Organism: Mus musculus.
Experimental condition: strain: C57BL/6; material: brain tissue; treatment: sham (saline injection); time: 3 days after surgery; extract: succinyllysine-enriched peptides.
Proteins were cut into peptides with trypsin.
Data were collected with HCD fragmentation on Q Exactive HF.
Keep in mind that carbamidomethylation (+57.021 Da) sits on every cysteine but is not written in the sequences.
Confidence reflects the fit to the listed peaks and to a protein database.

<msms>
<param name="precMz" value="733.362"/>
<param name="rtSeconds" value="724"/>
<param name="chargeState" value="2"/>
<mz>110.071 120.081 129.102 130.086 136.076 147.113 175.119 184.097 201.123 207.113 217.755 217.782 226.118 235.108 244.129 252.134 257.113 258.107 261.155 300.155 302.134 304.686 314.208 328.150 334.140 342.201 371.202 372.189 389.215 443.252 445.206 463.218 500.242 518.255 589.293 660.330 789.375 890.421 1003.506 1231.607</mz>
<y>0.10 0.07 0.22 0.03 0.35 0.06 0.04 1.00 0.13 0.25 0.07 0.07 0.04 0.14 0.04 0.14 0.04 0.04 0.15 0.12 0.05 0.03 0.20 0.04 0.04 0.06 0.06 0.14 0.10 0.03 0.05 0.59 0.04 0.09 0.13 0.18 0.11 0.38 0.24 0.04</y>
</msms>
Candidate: YAK(succ)LTEAAEQNK
Confidence: very high
PTMs: succinylation on K3
Chemical formula: C63H100N16O24
Monoisotopic mass: 1464.7096 Da
Matched intensity: 68%
Protein: Neurofilament medium polypeptide (Nefm, P08553)
Location: 294-305
Species: Mus musculus
Order not shown by the fragments: Y1-A2
Matched peaks:
  147.113 y1
  261.155 y2
  389.215 y3
  518.255 y4
  589.293 y5
  660.330 y6
  789.375 y7
  890.421 y8
  1003.506 y9
  1231.607 y10
  235.108 b2
  463.218 b3
  129.102 y1-H2O
  130.086 y1-NH3
  244.129 y2-NH3
  371.202 y3-H2O
  372.189 y3-NH3
  500.242 y4-H2O
  445.206 b3-H2O
  207.113 a2
  258.107 int EQ
  300.155 int AK(succ)
  302.134 int TEA
  314.208 int K(succ)L-CO
  342.201 int K(succ)L
  443.252 int K(succ)LT
  136.076 Y immonium